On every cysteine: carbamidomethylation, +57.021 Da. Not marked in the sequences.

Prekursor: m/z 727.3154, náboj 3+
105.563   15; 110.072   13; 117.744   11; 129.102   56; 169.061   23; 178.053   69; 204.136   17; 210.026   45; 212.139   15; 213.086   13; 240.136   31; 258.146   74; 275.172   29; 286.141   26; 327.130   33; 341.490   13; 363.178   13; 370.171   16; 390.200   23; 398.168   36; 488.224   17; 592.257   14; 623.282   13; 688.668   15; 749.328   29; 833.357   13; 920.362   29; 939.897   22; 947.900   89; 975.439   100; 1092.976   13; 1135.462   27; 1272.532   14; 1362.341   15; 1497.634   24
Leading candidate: (+42.01)-SGVPDNAPQHCPGTQSDDAGK
ID confidence: strong
Molecular formula: C87H134N28O36S
Mass error: +0.3 ppm
Neutral mass: 2178.924 Da
Residues the ladder does not order: S1-V3, P4-A7, P8-Q9, P12-Q15, S16-D17, G20-K21
Interpreted peaks: 110.072 is Imm-H, 129.102 is y(1)-H2O, 169.061 is b(2)-H2O, 204.136 is y(2), 213.086 is int PD, 258.146 is a(3), 275.172 is y(3), 286.141 is b(3), 327.130 is int PDN, 363.178 is int PQH, 390.200 is y(4), 398.168 is int PDNA, 488.224 is y(10)++, 592.257 is y(6), 623.282 is int PDNAPQ, 749.328 is y(14)++, 833.357 is y(16)-NH3++, 947.900 is y(18)++, 975.439 is y(10), 1135.462 is y(11), 1272.532 is y(12), 1497.634 is y(14)

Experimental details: The peptides result from digestion with trypsin. Data were collected with HCD fragmentation on Q Exactive.